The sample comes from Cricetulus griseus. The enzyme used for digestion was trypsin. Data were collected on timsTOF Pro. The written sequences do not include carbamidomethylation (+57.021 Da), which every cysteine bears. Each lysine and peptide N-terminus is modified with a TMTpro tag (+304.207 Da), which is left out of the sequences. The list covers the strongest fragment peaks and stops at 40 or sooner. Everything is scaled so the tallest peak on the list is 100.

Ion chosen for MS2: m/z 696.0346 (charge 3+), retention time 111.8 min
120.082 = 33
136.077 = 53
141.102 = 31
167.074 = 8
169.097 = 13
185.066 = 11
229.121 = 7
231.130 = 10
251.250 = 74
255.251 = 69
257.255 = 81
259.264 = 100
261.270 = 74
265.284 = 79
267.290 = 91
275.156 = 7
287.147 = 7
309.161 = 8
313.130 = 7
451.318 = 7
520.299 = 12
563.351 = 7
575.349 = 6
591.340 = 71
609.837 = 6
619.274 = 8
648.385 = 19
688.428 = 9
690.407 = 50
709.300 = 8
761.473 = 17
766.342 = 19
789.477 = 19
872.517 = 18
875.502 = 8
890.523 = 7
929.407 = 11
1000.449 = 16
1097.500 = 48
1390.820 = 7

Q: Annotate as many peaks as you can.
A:
mz,ion
619.274,y5
766.342,y6 +F
929.407,y7 +Y
1000.449,y8 +A
1097.500,y9 +P
520.299,b2 +TN
591.340,b3 +A
690.407,b4 +V
789.477,b5 +V
890.523,b6 +T
872.517,b6-H2O
563.351,a3
120.082,immonium F
136.077,immonium Y

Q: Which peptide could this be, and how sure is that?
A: TNAVVTVPAYFNDSQR
ID confidence: secure
Other contenders: none found

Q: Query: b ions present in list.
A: b2, b3, b4, b5 and b6.